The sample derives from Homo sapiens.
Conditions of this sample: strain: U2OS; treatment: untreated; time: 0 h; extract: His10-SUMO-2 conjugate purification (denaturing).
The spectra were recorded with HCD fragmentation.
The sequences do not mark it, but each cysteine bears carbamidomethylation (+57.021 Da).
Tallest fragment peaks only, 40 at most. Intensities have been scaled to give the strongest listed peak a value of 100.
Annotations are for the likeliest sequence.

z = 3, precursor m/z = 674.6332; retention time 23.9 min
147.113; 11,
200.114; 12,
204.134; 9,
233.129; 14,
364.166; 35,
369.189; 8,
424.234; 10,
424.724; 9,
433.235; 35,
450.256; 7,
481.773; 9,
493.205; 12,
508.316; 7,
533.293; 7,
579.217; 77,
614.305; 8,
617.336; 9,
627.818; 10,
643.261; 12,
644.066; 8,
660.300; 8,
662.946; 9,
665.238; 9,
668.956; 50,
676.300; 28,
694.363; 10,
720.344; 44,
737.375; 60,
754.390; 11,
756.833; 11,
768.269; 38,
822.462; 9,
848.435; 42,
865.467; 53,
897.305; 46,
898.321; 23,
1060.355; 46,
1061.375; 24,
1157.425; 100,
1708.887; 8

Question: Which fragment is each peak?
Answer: 147.113: y(1), 200.114: b(1), 204.134: y(2), 364.166: y(3), 369.189: b(6)²⁺, 424.234: b(7)-H2O²⁺, 424.724: b(7)-NH3²⁺, 433.235: b(7)²⁺, 450.256: b(3), 493.205: y(4), 533.293: b(4)-H2O, 579.217: y(9)²⁺, 627.818: b(10)²⁺, 643.261: y(10)²⁺, 668.956: p-NH3³⁺, 720.344: b(6)-NH3, 737.375: b(6), 756.833: b(12)-NH3²⁺, 768.269: y(6), 848.435: b(7)-NH3, 865.467: b(7), 897.305: y(7), 1060.355: y(8), 1157.425: y(9)

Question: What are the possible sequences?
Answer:
#1 [Carbamyl]-RIHTGEKPYECDECGK (firm, 99%)

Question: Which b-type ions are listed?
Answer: b1, b3, b6, b7 and b10.

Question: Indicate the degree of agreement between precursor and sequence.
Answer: Theory gives m/z 674.6316; the error is then +2.3 ppm.